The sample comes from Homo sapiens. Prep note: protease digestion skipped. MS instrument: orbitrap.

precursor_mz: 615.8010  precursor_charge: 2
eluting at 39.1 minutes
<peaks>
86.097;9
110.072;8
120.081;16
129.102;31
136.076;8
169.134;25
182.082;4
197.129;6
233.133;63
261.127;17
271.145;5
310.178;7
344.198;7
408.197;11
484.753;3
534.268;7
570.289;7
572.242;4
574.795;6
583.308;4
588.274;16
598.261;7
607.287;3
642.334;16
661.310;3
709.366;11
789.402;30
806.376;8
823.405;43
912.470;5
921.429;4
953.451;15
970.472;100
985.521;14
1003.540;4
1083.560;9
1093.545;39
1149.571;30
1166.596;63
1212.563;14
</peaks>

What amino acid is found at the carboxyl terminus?
Tyrosine, written Y.

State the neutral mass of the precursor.
Applying (m/z − 1.00728) × 2 yields 1229.587 Da.

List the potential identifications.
{"M[+15.9949]LFNNREKY": "confident, 99%"}

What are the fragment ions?
Imm-L/I (86.10) | Imm-F (120.08) | Imm-Y (136.08) | y(1)+ (182.08) | b(2)-CH4SO+ (197.13) | a(2)+ (233.13) | b(2)+ (261.13) | y(2)+ (310.18) | b(3)-CH4SO+ (344.20) | b(3)+ (408.20) | p-NH3++ (607.29) | y(5)+ (709.37) | y(6)-NH3+ (806.38) | y(6)+ (823.41) | b(7)+ (921.43) | y(7)-NH3+ (953.45) | y(7)+ (970.47) | b(8)-CH4SO+ (985.52) | y(8)+ (1083.56)

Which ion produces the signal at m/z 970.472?
The ion y(7)+ accounts for m/z 970.472: the last 7 residues (FNNREKY), charge 1+.

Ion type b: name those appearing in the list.
b2, b3 and b7.

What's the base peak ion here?
Peak at m/z 970.472, assigned y(7)+: the last 7 residues (FNNREKY), charge 1+.